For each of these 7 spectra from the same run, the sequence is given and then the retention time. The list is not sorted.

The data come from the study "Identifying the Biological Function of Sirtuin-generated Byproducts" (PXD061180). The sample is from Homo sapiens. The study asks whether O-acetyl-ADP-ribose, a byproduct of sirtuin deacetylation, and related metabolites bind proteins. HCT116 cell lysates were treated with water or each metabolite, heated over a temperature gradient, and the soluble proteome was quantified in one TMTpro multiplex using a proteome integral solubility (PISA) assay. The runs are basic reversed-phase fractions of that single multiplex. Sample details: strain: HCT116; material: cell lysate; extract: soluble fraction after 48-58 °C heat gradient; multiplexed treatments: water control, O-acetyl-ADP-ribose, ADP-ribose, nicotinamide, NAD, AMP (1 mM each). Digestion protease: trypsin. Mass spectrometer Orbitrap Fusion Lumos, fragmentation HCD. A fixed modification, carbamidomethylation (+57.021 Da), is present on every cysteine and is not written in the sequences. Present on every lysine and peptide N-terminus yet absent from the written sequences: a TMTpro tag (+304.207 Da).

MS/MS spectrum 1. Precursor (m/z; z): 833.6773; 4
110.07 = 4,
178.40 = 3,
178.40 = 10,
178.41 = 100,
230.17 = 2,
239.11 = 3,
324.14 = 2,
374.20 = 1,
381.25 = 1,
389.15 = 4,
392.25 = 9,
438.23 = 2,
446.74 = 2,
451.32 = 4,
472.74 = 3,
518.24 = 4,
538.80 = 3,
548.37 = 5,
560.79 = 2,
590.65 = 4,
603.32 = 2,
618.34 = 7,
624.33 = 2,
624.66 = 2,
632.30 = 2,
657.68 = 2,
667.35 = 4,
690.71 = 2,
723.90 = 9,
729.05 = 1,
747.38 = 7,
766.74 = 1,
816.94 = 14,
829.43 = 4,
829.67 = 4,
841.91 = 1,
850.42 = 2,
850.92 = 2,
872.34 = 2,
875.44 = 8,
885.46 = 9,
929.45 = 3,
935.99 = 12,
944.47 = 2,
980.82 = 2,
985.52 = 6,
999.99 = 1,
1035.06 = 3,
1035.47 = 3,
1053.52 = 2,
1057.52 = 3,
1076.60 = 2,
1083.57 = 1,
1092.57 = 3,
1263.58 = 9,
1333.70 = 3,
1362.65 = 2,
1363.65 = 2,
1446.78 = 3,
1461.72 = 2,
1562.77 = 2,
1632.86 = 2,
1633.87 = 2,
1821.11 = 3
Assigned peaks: 451.32 y1 | 548.37 y2 | 381.25 y4++ | 1076.60 y7 | 538.80 y7++ | 603.32 y8++ | 1333.70 y9 | 667.35 y9++ | 1446.78 y10 | 723.90 y10++ | 1632.86 y11 | 816.94 y11++ | 885.46 y12++ | 590.65 y12+++ | 935.99 y13++ | 624.33 y13+++ | 985.52 y14++ | 1035.06 y15++ | 1092.57 y16++ | 980.82 y22+++ | 392.25 b1 | 618.34 b3 | 747.38 b4 | 875.44 b5 | 1035.47 b6 | 1263.58 b8 | 1362.65 b9 | 1461.72 b10 | 1562.77 b11 | 850.42 b12++ | 999.99 b14++ | 1083.57 y16-H2O++ | 829.43 parent-NH3++++ | 239.11 int. TH | 324.14 int. HW | 389.15 int. CLD | 110.07 immonium H | 624.66 y13+++ iso1 | 829.67 parent-NH3++++ iso1 | 850.92 b12++ iso1 | 1363.65 b9 iso1 | 1633.87 y11 iso1
Suggested sequence: SPEEQCLDVVTHWIQEGEEGRPK, 99%
RT (min): 74.7

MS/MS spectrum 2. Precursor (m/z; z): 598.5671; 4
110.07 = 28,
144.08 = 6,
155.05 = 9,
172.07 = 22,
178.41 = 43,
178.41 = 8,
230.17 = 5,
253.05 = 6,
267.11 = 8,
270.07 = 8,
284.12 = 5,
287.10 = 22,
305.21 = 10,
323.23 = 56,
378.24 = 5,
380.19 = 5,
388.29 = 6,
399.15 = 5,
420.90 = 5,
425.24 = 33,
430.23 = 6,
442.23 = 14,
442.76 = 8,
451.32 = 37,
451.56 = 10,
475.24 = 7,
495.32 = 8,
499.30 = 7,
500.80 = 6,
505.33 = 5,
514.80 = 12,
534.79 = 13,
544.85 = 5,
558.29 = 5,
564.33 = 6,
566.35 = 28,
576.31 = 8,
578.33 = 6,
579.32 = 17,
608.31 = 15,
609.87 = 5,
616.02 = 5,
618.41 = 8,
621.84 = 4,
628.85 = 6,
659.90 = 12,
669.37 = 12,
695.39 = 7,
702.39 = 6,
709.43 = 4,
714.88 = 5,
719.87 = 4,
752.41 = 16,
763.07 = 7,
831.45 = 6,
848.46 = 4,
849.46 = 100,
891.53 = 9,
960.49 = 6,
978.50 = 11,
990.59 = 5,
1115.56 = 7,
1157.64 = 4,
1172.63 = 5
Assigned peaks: 451.32 y1 | 566.35 y2 | 695.39 y3 | 752.41 y4 | 849.46 y5 | 425.24 y5++ | 978.50 y6 | 1115.56 y7 | 558.29 y7++ | 831.45 y5-H2O | 960.49 y6-H2O | 284.12 int. EPG | 380.19 int. LHE | 399.15 int. PGED | 110.07 immonium H | 305.21 intact tag
Suggested sequence: NGDVCISILHEPGEDK, 99%
RT (min): 28.9

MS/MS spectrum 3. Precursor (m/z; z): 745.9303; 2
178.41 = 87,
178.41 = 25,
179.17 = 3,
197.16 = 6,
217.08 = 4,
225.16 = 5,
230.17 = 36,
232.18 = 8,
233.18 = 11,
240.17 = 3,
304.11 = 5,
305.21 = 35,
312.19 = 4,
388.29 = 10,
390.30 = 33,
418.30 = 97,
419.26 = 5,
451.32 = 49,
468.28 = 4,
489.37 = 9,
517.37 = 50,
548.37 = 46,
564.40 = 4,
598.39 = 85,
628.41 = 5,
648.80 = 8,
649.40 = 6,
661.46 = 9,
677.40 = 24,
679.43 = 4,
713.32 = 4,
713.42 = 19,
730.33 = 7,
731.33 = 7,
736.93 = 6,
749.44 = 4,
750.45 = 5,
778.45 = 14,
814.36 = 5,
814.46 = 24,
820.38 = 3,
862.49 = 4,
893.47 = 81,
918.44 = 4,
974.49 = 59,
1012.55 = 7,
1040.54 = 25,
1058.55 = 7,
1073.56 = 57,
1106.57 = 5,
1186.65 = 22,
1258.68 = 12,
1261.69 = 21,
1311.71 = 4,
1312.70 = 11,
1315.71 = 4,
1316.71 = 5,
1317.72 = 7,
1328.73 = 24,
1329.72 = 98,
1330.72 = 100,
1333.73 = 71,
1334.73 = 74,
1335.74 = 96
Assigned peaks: 451.32 y1 | 598.39 y2 | 713.42 y3 | 814.46 y4 | 974.49 y5 | 1073.56 y6 | 418.30 b1 | 517.37 b2 | 677.40 b3 | 778.45 b4 | 893.47 b5 | 1040.54 b6 | 390.30 a1 | 489.37 a2 | 649.40 a3 | 750.45 a4 | 1012.55 a6 | 736.93 parent-H2O++ | 217.08 int. TD | 305.21 intact tag
Suggested sequence: LVCTDFK, 99%
RT (min): 41.4

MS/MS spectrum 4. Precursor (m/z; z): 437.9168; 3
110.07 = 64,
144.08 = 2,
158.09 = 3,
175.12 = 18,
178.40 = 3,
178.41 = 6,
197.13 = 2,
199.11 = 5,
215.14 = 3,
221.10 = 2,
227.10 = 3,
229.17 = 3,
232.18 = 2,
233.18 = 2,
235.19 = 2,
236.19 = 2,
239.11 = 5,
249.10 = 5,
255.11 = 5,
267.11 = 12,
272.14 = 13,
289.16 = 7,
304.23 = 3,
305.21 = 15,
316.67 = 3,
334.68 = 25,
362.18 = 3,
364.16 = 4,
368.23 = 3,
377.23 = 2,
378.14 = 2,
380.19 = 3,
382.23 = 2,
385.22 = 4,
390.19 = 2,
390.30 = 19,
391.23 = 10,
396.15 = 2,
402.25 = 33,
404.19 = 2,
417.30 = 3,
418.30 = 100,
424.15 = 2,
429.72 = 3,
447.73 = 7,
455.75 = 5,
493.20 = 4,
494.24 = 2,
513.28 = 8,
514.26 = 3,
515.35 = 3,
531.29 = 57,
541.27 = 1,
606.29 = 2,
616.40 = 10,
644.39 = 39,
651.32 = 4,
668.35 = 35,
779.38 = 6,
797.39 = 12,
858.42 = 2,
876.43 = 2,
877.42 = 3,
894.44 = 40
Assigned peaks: 175.12 y1 | 289.16 y2 | 402.25 y3 | 531.29 y4 | 668.35 y5 | 334.68 y5++ | 797.39 y6 | 894.44 y7 | 447.73 y7++ | 418.30 b1 | 515.35 b2 | 644.39 b3 | 391.23 b4++ | 455.75 b5++ | 158.09 y1-NH3 | 272.14 y2-NH3 | 385.22 y3-NH3 | 513.28 y4-H2O | 514.26 y4-NH3 | 651.32 y5-NH3 | 779.38 y6-H2O | 390.19 y6-H2O++ | 876.43 y7-H2O | 877.42 y7-NH3 | 382.23 b4-H2O++ | 390.30 a1 | 616.40 a3 | 199.11 int. PE-CO | 227.10 int. PE | 239.11 int. EH-CO | 249.10 int. EH-H2O | 267.11 int. EH | 362.18 int. HEI-H2O | 364.16 int. PEH | 378.14 int. EHE-H2O | 380.19 int. HEI | 396.15 int. EHE | 493.20 int. PEHE | 494.24 int. HEIN | 606.29 int. PEHEI | 110.07 immonium H | 305.21 intact tag
Suggested sequence: LPEHEINR, 99%
RT (min): 11.1

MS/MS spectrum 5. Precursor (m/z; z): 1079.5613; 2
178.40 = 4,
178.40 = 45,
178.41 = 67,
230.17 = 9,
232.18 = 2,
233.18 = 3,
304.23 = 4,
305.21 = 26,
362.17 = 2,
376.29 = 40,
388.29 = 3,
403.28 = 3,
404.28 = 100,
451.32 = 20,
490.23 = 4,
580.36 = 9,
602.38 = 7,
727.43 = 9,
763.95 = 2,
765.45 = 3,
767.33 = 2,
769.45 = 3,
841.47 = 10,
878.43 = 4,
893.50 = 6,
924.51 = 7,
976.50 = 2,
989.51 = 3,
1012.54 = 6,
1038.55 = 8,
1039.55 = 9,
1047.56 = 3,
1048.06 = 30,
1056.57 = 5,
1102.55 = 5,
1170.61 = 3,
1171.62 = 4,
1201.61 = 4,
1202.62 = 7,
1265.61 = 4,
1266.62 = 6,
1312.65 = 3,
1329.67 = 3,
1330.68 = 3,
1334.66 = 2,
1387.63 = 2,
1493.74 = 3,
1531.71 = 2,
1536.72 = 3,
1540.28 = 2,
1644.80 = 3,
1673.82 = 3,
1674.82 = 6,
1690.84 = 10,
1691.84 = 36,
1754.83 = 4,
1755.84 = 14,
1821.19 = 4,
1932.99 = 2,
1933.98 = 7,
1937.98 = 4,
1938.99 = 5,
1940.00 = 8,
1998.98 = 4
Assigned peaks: 451.32 y1 | 580.36 y2 | 727.43 y3 | 841.47 y4 | 1102.55 y6 | 1265.61 y7 | 1754.83 y11 | 404.28 b1 | 602.38 b3 | 765.45 b4 | 893.50 b5 | 1056.57 b6 | 1170.61 b7 | 924.51 y5-CH4SO | 1201.61 y7-CH4SO | 1329.67 y8-CH4SO | 1690.84 y11-CH4SO | 1038.55 b6-H2O | 376.29 a1 | 1047.56 parent-CH4SO++ | 362.17 int. PTY | 490.23 int. PTYQ | 767.33 int. PTYQYN | 305.21 intact tag | 1039.55 b6-H2O iso1 | 1171.62 b7 iso1 | 1330.68 y8-CH4SO iso1
Suggested sequence: VPTYQYNM[+15.9949]NFEK, 99%
RT (min): 35.9

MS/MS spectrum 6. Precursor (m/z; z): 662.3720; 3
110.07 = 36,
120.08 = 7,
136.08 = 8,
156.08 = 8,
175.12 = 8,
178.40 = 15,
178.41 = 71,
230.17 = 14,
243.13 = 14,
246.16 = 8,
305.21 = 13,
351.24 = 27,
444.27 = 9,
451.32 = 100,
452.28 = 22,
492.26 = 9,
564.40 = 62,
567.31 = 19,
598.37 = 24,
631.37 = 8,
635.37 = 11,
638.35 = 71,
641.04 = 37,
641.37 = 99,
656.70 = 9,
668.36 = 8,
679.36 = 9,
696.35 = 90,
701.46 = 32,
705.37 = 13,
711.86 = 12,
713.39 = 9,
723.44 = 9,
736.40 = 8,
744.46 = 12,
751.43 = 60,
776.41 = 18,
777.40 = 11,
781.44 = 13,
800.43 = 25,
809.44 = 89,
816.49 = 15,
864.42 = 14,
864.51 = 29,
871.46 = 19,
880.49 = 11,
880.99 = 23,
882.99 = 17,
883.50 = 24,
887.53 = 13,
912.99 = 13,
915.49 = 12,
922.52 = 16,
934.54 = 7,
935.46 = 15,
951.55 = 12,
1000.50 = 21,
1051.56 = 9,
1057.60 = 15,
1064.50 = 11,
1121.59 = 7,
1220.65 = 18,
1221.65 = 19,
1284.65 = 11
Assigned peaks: 451.32 y1 | 564.40 y2 | 701.46 y3 | 351.24 y3++ | 816.49 y4 | 887.53 y5 | 444.27 y5++ | 1121.59 y7 | 452.28 b1 | 638.35 b3 | 751.43 b4 | 864.51 b5 | 951.55 b6 | 1284.65 b9 | 1057.60 y7-CH4SO | 1220.65 b9-CH4SO | 723.44 a4 | 641.04 parent-CH4SO+++ | 110.07 immonium H | 120.08 immonium F | 305.21 intact tag | 1221.65 b9-CH4SO iso1
Suggested sequence: FADILSM[+15.9949]ADHLK, 98%
RT (min): 81.7

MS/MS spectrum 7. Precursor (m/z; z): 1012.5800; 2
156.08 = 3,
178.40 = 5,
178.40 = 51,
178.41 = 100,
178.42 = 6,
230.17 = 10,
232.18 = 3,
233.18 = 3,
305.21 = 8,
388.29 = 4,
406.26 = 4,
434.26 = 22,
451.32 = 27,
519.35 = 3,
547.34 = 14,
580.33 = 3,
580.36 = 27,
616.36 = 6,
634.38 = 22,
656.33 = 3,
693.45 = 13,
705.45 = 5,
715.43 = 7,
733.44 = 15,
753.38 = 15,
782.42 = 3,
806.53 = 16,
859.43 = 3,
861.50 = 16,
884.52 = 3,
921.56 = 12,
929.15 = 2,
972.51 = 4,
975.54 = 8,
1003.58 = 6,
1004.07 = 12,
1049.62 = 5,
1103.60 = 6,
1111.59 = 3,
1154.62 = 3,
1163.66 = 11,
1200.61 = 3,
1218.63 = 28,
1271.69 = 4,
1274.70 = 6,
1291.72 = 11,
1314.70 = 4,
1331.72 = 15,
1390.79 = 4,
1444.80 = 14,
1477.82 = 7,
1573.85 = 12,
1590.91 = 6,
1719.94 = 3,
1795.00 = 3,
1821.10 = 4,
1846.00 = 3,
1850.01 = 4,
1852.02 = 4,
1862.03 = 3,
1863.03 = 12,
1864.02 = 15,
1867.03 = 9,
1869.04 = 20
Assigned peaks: 451.32 y1 | 580.36 y2 | 693.45 y3 | 806.53 y4 | 921.56 y5 | 1049.62 y6 | 1163.66 y7 | 1291.72 y8 | 1390.79 y9 | 1477.82 y10 | 1590.91 y11 | 434.26 b1 | 547.34 b2 | 634.38 b3 | 733.44 b4 | 861.50 b5 | 975.54 b6 | 1103.60 b7 | 1218.63 b8 | 1331.72 b9 | 1444.80 b10 | 1573.85 b11 | 1274.70 y8-NH3 | 616.36 b3-H2O | 715.43 b4-H2O | 1314.70 b9-NH3 | 406.26 a1 | 519.35 a2 | 705.45 a4 | 1003.58 parent-H2O++ | 1004.07 parent-NH3++ | 305.21 intact tag
Suggested sequence: ELSVQNQDLIEK, 99%
RT (min): 43.3